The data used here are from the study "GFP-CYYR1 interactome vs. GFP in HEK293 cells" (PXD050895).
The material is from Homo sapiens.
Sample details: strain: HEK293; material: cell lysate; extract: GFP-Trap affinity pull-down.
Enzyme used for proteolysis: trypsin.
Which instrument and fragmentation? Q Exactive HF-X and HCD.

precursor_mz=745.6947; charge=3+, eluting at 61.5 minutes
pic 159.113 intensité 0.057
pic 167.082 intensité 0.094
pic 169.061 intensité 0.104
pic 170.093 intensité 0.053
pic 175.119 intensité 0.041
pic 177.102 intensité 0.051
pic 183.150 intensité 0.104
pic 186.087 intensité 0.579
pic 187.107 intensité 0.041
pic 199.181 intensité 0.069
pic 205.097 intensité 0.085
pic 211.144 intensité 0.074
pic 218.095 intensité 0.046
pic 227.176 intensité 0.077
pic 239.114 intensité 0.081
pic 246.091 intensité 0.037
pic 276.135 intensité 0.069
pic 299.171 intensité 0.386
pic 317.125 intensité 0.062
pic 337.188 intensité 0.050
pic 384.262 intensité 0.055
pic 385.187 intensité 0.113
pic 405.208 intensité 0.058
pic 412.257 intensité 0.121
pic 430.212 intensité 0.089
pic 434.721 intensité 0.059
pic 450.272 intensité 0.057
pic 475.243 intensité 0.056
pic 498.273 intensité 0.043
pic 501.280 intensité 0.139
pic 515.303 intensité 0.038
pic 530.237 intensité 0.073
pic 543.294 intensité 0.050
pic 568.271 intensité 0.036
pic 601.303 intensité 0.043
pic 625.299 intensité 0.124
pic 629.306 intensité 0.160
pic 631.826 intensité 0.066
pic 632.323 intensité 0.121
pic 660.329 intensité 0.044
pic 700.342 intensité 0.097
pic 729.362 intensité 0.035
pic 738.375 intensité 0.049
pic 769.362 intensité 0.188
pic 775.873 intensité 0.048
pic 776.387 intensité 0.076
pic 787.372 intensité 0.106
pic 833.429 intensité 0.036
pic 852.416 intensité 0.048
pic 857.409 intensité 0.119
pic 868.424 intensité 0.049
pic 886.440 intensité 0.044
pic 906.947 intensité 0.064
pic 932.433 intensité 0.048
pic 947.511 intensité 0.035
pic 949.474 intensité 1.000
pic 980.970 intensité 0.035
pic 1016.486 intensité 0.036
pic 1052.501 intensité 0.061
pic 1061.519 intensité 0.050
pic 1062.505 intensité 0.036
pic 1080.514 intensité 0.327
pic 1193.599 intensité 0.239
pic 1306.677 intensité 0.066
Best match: GFAFVYFENVDDAKEAKER (confidence 90%)
Molecular formula: C102H147N25O32
Share of listed intensity explained: 15%
Backbone bonds with an ion: 7 of 18
From protein: Transformer-2 protein homolog beta (TRA2B, P62995)
Species: Homo sapiens
Measured neutral mass: 2234.062 Da
Ion assignments: 1080.51 -> y18-H2O^2+, 629.31 -> y11-NH3^2+, 857.41 -> y14^2+, 205.10 -> b2, 276.14 -> b3, 906.95 -> y15^2+, 177.10 -> a2, 1061.52 -> y9, 775.87 -> y13^2+, 175.12 -> y1
Likely co-fragmented peptide: GQILMPNIGYGSNK (2+, m/z 746.39): 186.09 -> b2, 299.17 -> b3, 405.21 -> y4, 412.26 -> b4, 543.29 -> b5, 568.27 -> y5, 738.38 -> y7, 852.42 -> y8, 949.47 -> y9, 1193.60 -> y11, 1306.68 -> y12